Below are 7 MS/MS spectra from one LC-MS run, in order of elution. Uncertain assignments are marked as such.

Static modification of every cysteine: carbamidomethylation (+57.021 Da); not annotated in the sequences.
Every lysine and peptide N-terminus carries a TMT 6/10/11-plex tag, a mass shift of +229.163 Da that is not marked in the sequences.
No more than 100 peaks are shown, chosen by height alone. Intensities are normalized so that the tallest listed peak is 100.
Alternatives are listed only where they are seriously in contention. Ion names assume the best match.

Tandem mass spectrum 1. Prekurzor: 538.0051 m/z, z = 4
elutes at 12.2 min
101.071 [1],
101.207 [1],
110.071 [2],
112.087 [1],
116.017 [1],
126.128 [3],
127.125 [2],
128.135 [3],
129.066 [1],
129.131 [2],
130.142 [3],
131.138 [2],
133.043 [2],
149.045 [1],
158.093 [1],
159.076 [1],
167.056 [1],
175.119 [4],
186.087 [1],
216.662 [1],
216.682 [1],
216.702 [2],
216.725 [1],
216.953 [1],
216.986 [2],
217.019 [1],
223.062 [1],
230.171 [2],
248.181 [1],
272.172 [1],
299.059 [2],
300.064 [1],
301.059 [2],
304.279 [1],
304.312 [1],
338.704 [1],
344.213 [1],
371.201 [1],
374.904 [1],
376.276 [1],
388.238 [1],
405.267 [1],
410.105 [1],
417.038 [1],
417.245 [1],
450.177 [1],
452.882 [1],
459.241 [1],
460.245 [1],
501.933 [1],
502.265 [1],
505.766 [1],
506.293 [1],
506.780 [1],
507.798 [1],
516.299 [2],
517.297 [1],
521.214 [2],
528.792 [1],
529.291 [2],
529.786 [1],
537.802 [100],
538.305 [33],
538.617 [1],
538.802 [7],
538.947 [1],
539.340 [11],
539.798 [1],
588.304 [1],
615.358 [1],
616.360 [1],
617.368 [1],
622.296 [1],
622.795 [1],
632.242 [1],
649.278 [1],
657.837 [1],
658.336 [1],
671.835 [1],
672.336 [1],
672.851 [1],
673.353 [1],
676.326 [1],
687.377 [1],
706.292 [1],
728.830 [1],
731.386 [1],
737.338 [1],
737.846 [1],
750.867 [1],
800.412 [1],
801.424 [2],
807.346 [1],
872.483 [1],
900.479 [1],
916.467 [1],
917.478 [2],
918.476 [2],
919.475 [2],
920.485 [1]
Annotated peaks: 175.119 y1, 450.177 y3, 521.214 y4, 649.278 y5, 706.292 y6, 807.346 y7, 737.338 y13++, 388.238 b2, 516.299 b3, 676.326 b4, 622.296 b9++, 671.835 b10++, 750.867 b12++, 158.093 y1-NH3, 632.242 y5-NH3, 728.830 y13-NH3++, 101.071 immonium Q, 112.087 immonium R-NH3, 133.043 immonium C(cam), 230.171 tag ion, 126.128 reporter ion, 127.125 reporter ion, 128.135 reporter ion, 129.131 reporter ion, 130.142 reporter ion, 131.138 reporter ion, 517.297 b3 13C, 622.795 b9++ 13C, 672.336 b10++ 13C, 737.846 y13++ 13C
Shortlist: {"TGQCPCRPGVTGQACDR": 0.99}
Formula: C81[13C]4H142N29[15N]O29S3; Calculated monoisotopic mass: 2147.9826 Da; Cleavages seen: 10 of 16; Stretches of unproven order: T1-G2, P5-G9, C15-D16

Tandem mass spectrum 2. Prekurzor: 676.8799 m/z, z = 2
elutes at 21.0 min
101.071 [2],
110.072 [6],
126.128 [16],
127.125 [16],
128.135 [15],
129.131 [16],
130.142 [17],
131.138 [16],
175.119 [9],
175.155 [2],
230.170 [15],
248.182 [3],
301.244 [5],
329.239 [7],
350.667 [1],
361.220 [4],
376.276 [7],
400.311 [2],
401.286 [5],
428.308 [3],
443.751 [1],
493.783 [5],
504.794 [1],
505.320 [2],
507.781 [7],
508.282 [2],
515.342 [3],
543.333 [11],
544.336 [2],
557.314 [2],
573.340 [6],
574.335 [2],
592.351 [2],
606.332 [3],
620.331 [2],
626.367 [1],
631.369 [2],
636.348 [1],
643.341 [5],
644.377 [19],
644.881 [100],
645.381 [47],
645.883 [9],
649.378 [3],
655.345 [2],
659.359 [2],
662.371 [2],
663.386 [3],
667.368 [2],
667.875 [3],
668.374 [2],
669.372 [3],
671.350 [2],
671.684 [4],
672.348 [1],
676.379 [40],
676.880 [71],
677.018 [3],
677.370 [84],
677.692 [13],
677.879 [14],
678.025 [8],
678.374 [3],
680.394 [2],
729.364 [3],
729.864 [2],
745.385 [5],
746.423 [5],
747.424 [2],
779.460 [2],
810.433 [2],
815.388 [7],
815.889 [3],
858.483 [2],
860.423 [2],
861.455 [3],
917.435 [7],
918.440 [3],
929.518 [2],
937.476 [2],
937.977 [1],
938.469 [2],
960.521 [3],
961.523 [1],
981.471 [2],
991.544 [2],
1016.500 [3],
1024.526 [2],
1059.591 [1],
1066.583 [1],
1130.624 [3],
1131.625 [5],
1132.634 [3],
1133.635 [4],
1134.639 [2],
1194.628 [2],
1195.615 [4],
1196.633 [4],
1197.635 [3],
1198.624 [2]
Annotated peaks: 376.276 y1, 505.320 y2, 592.351 y3, 663.386 y4, 810.433 y5, 1024.526 y7, 329.239 b1, 428.308 b2, 543.333 b3, 574.335 y3-H2O, 645.381 y4-H2O, 746.423 y5-CH4SO, 861.455 y6-CH4SO, 960.521 y7-CH4SO, 626.367 b4-CH4SO, 301.244 a1, 400.311 a2, 515.342 a3, 644.881 precursor-CH4SO++, 667.875 precursor-H2O++, 676.880 precursor++, 230.170 tag ion, 126.128 reporter ion, 127.125 reporter ion, 128.135 reporter ion, 129.131 reporter ion, 130.142 reporter ion, 131.138 reporter ion, 544.336 b3 13C, 668.374 precursor-H2O++ 13C, 747.424 y5-CH4SO 13C, 961.523 y7-CH4SO 13C
Shortlist: {"VVDM(+15.99)ASEK": 0.90}
Formula: C52[13C]8H103N11[15N]2O19S; Calculated monoisotopic mass: 1351.7423 Da; Cleavages seen: 7 of 7; Taxon: Rattus norvegicus; Stretches of unproven order: none

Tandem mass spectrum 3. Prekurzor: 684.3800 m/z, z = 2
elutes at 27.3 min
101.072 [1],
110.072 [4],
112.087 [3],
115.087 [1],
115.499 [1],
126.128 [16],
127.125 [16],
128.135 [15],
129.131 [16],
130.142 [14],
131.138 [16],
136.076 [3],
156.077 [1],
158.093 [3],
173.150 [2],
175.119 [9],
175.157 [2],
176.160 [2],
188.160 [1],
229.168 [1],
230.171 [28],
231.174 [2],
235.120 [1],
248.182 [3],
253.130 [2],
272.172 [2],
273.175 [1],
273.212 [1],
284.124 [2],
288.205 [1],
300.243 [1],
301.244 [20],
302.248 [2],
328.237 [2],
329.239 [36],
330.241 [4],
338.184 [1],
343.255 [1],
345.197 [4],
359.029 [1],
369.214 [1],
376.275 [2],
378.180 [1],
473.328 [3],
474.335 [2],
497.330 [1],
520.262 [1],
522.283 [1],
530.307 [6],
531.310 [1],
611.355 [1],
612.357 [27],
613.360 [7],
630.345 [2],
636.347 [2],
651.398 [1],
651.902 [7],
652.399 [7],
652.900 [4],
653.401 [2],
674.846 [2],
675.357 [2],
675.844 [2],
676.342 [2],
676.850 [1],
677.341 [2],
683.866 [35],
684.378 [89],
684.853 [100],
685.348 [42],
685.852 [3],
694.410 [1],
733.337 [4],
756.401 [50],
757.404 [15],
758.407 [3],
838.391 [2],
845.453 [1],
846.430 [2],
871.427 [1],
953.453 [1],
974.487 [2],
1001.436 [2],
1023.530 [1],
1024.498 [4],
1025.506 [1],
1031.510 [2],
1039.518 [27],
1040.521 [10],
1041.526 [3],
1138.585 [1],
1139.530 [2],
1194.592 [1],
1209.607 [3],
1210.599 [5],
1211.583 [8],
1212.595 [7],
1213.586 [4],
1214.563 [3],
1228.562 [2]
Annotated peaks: 175.119 y1, 530.307 y6, 756.401 y8, 871.427 y9, 1039.518 y11, 520.262 y11++, 329.239 b1, 497.330 b3, 612.357 b4, 1023.530 b9, 158.093 y1-NH3, 301.244 a1, 684.378 precursor++, 284.124 int(PAD), 112.087 immonium R-NH3, 230.171 tag ion, 126.128 reporter ion, 127.125 reporter ion, 128.135 reporter ion, 129.131 reporter ion, 130.142 reporter ion, 131.138 reporter ion, 231.174 tag ion 13C, 302.248 a1 13C, 330.241 b1 13C, 531.310 y6 13C, 613.360 b4 13C, 757.404 y8 13C, 758.407 y8 13C2, 1040.521 y11 13C, 1041.526 y11 13C2
Shortlist: {"VPADPEAGGLGR": 0.99}
Formula: C56[13C]4H99N16[15N]O19; Calculated monoisotopic mass: 1366.7408 Da; Cleavages seen: 6 of 11; Stretches of unproven order: P2-A3, P5-E6, A7-G9, L10-G11

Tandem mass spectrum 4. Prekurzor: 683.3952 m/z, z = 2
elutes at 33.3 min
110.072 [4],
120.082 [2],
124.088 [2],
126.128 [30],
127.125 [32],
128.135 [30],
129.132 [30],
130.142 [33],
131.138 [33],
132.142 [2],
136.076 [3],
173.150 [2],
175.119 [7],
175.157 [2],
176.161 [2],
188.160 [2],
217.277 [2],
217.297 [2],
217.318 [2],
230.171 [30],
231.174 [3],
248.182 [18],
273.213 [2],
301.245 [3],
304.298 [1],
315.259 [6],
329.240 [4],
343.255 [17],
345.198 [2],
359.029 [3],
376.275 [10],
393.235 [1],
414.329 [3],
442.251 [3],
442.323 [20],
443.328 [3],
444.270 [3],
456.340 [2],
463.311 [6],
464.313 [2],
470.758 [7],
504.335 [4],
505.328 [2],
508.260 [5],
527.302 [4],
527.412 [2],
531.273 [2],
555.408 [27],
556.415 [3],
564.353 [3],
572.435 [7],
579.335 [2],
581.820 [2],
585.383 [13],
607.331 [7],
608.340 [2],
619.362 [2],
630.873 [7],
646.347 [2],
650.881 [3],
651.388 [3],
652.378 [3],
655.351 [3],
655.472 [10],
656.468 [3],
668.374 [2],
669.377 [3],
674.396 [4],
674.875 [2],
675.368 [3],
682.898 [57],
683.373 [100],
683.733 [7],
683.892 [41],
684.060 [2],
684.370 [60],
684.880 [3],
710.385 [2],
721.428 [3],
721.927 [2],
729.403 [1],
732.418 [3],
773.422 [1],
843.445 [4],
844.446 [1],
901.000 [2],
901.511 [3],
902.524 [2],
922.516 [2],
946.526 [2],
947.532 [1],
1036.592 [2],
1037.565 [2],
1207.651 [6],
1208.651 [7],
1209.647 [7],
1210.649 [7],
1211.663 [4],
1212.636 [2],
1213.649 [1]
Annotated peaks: 376.275 y1, 463.311 y2, 922.516 y6, 1037.565 y7, 329.240 b1, 444.270 b2, 301.245 a1, 674.396 precursor-H2O++, 674.875 precursor-NH3++, 230.171 tag ion, 126.128 reporter ion, 127.125 reporter ion, 128.135 reporter ion, 129.132 reporter ion, 130.142 reporter ion, 131.138 reporter ion, 132.142 reporter ion 13C, 231.174 tag ion 13C, 464.313 y2 13C
Shortlist: {"VDLCSVSK": 0.70, "LLEACSSK": 0.10}
The fragments do not clearly separate these candidates.

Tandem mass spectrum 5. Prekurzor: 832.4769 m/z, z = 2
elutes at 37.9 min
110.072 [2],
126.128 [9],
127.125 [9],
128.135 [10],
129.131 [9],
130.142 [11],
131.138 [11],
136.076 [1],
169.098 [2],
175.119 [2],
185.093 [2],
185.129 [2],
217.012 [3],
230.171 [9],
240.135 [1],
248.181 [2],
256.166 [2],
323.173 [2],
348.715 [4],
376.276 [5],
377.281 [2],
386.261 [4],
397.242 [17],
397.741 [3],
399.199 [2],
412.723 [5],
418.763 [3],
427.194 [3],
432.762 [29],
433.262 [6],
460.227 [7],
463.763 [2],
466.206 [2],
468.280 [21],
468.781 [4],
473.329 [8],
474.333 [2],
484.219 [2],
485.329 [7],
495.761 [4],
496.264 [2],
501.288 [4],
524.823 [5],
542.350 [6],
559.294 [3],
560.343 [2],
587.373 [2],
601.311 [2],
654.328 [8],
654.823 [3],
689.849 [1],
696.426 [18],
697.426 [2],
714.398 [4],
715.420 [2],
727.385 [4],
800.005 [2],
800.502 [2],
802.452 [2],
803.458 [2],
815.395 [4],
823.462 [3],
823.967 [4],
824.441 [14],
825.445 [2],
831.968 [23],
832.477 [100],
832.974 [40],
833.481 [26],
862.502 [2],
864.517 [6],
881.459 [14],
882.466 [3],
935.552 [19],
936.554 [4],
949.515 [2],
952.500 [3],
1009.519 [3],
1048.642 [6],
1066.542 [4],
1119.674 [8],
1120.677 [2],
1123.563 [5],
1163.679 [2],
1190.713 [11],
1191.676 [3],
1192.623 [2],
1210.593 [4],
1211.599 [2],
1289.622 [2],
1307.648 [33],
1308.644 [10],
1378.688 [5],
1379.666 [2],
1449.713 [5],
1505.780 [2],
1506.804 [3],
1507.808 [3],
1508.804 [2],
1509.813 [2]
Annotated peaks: 376.276 y1, 473.329 y2, 587.373 y3, 862.502 y5, 386.261 b2, 501.288 b3, 802.452 b6, 949.515 b7, 823.462 precursor-H2O++, 823.967 precursor-NH3++, 832.477 precursor++, 230.171 tag ion, 126.128 reporter ion, 127.125 reporter ion, 128.135 reporter ion, 129.131 reporter ion, 130.142 reporter ion, 131.138 reporter ion, 377.281 y1 13C, 474.333 y2 13C, 803.458 b6 13C, 832.974 precursor++ 13C, 833.481 precursor++ 13C2
Shortlist: {"GVDSTIFQNPK": 0.90}
Formula: C69[13C]8H124N16[15N]2O22; Calculated monoisotopic mass: 1662.9347 Da; Cleavages seen: 7 of 10; Taxon: Rattus norvegicus; Stretches of unproven order: G1-V2, S4-I6
Likely co-fragmented peptide: GVVGPGPAAIAAPSGGGAGPPAVGGGGGR, 3+, precursor 833.12. Ions: 175.119 y1, 460.227 y6, 485.329 b3, 542.350 b4, 559.294 y7, 696.426 b6, 727.385 y9, 824.441 y10, 864.517 b8, 881.459 y11, 935.552 b9, 952.500 y12, 1009.519 y13, 1048.642 b10, 1066.542 y14, 1119.674 b11, 1123.563 y15, 1190.713 b12, 1210.593 y16, 1307.648 y17, 1378.688 y18, 1449.713 y19

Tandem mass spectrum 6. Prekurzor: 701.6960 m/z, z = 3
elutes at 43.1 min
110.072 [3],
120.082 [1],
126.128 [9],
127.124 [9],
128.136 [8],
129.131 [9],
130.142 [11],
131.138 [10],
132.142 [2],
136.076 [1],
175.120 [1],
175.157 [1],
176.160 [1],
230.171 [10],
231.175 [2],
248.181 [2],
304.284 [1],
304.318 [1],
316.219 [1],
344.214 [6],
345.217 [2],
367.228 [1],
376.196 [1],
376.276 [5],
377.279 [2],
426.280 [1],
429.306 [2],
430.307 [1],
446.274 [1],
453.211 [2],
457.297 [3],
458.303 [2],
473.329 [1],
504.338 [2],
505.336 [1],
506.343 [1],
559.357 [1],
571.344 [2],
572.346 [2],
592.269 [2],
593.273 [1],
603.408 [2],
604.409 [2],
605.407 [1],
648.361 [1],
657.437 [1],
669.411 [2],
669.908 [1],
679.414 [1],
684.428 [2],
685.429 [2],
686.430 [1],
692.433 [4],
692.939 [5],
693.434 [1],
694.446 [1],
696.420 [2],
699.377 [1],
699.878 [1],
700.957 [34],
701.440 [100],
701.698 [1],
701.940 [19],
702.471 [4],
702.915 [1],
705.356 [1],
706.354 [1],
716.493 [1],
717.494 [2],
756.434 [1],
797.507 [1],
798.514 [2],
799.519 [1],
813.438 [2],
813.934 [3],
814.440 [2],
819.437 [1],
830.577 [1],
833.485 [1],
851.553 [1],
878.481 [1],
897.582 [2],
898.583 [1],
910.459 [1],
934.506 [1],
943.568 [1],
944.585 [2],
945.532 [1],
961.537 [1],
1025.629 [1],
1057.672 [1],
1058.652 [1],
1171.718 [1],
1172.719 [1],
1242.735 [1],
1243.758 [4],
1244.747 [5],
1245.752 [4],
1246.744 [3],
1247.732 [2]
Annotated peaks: 175.120 y1, 446.274 y4, 559.357 y5, 696.420 y6, 833.485 y7, 961.537 y8, 648.361 b4, 910.459 b6, 701.698 precursor+++, 110.072 immonium H, 120.082 immonium F, 230.171 tag ion, 126.128 reporter ion, 127.124 reporter ion, 128.136 reporter ion, 129.131 reporter ion, 130.142 reporter ion, 131.138 reporter ion, 132.142 reporter ion 13C, 231.175 tag ion 13C
Shortlist: {"SSMLFDTMQHHLALSR": 0.90}
Formula: C88[13C]4H148N25[15N]O26S2; Calculated monoisotopic mass: 2102.0604 Da; Cleavages seen: 8 of 15; Taxon: Rattus norvegicus; Stretches of unproven order: S1-L4, F5-D6, T7-M8, A13-S15
Likely co-fragmented peptide: NINLIVQK, 2+, precursor 700.46. Ions: 376.276 y1, 457.297 b2, 504.338 y2, 571.344 b3, 603.408 y3, 684.428 b4, 716.493 y4, 797.507 b5

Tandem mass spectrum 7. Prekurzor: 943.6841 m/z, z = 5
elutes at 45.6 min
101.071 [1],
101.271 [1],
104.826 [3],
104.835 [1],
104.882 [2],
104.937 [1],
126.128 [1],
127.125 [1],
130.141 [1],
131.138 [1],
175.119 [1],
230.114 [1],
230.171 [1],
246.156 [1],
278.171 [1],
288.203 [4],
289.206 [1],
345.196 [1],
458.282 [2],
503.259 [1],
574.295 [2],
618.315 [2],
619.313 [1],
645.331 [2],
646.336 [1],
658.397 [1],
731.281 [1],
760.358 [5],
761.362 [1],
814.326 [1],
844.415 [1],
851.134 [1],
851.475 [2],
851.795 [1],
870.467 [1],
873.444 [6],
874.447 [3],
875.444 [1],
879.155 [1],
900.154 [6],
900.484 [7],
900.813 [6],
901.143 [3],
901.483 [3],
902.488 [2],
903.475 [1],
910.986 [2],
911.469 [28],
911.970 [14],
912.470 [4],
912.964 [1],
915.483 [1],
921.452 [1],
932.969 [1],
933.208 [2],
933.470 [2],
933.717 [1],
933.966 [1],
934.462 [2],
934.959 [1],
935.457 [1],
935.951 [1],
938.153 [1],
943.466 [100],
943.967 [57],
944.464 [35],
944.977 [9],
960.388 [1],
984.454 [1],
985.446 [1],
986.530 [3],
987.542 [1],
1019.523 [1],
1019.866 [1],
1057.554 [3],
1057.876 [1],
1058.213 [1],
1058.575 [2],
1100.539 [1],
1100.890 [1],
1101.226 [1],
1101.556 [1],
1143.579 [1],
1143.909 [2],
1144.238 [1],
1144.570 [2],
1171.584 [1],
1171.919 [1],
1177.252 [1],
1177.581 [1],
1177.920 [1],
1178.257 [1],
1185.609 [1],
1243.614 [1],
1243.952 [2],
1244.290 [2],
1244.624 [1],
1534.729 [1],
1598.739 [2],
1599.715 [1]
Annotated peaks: 175.119 y1, 246.156 y2, 503.259 y4, 574.295 y5, 645.331 y6, 760.358 y7, 873.444 y8, 986.530 y9, 1057.554 y10, 1185.609 y11, 458.282 b2, 851.134 b19+++, 900.154 b20+++, 1143.579 b26+++, 1177.252 b27+++, 1243.614 b29+++, 101.071 immonium Q, 230.171 tag ion, 126.128 reporter ion, 127.125 reporter ion, 130.141 reporter ion, 131.138 reporter ion, 646.336 y6 13C, 761.362 y7 13C, 851.475 b19+++ 13C, 874.447 y8 13C, 875.444 y8 13C2, 900.484 b20+++ 13C, 900.813 b20+++ 13C2, 901.143 b20+++ 13C3, 987.542 y9 13C, 1143.909 b26+++ 13C, 1144.238 b26+++ 13C2, 1144.570 b26+++ 13C3, 1177.581 b27+++ 13C, 1177.920 b27+++ 13C2, 1178.257 b27+++ 13C3, 1243.952 b29+++ 13C, 1244.290 b29+++ 13C2, 1244.624 b29+++ 13C3
Shortlist: {"EVPPPQQPLRPPSPAEDEKM(+15.99)PPYDEETQAIIDAAQEAR": 0.99}
Formula: C200[13C]8H327N51[15N]2O69S; Calculated monoisotopic mass: 4713.3638 Da; Cleavages seen: 14 of 37; Taxon: Rattus norvegicus; Stretches of unproven order: E1-V2, P3-K19, P21-E26, Q35-E36

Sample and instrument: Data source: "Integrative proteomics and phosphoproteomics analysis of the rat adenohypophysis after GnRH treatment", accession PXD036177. Sample from Rattus norvegicus. Sample conditions: material: adenohypophysis; multiplexed conditions: negative control and GnRH (gonadorelin) treated. The protease here was trypsin. Instrument and fragmentation method: Q Exactive HF, HCD.